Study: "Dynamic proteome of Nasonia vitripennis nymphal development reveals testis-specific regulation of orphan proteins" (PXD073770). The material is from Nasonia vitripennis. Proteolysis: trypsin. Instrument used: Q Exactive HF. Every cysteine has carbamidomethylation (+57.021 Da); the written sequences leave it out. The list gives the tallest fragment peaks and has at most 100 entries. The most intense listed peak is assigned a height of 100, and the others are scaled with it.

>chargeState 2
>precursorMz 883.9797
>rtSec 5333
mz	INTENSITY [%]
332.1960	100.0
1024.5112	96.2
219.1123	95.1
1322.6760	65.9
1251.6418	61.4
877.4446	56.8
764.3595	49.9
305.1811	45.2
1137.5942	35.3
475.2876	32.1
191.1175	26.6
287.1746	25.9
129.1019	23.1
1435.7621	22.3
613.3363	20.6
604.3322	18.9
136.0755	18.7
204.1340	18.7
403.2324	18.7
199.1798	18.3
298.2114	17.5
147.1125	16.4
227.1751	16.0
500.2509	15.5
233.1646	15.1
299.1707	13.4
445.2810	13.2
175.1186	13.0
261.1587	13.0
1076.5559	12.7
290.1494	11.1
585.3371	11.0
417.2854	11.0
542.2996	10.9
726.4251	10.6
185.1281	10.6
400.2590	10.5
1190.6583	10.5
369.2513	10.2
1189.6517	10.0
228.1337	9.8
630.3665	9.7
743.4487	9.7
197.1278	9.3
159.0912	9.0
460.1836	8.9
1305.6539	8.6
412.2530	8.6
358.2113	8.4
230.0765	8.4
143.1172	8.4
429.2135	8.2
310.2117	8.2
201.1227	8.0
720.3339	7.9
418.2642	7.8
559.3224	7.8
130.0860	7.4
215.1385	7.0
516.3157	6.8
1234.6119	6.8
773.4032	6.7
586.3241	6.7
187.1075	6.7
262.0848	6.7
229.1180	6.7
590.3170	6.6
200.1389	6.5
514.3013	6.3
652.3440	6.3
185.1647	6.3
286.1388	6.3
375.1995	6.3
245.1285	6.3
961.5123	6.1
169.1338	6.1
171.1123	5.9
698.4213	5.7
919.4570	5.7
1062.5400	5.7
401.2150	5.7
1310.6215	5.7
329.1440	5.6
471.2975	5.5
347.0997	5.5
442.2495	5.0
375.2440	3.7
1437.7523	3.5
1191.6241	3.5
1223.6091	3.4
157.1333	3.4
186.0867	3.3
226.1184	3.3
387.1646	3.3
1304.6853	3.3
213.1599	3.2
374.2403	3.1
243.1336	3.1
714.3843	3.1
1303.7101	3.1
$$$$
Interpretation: FALLANLFLCEGITGK (prob. 0.99)
PTMs: only the fixed ones
Chemical formula: C82H131N19O22S
Calculated monoisotopic mass: 1765.9437 Da
Precursor mass error: +0.7 ppm
Matched intensity: 76%
Organism: Nasonia vitripennis
Stretches of unproven order: F1-A2
Annotated peaks: y1 at 147.1125 | y2 at 204.1340 | y3 at 305.1811 | y4 at 418.2642 | y5 at 475.2876 | y6 at 604.3322 | y7 at 764.3595 | y8 at 877.4446 | y9 at 1024.5112 | y10 at 1137.5942 | y11 at 1251.6418 | y12 at 1322.6760 | y13 at 1435.7621 | b2 at 219.1123 | b3 at 332.1960 | b4 at 445.2810 | b5 at 516.3157 | b6 at 630.3665 | b7 at 743.4487 | y1-H2O at 129.1019 | y1-NH3 at 130.0860 | y2-NH3 at 187.1075 | y3-H2O at 287.1746 | y4-H2O at 400.2590 | y6-H2O at 586.3241 | y11-NH3 at 1234.6119 | y12-NH3 at 1305.6539 | b6-NH3 at 613.3363 | a2 at 191.1175 | a4 at 417.2854 | GI-CO internal at 143.1172 | AL-CO internal at 157.1333 | GI internal at 171.1123 | AL internal at 185.1281 | AN internal at 186.0867 | IT-H2O internal at 197.1278 | LL-CO internal at 199.1798 | NL-CO internal at 200.1389 | IT internal at 215.1385 | LL internal at 227.1751 | NL internal at 228.1337 | LF-CO internal at 233.1646 | LF internal at 261.1587 | ALL internal at 298.2114 | LAN internal at 299.1707 | CEG internal at 347.0997 | ALLA internal at 369.2513 | LFL internal at 374.2403 | NLF internal at 375.1995 | LLAN internal at 412.2530 | LCEG internal at 460.1836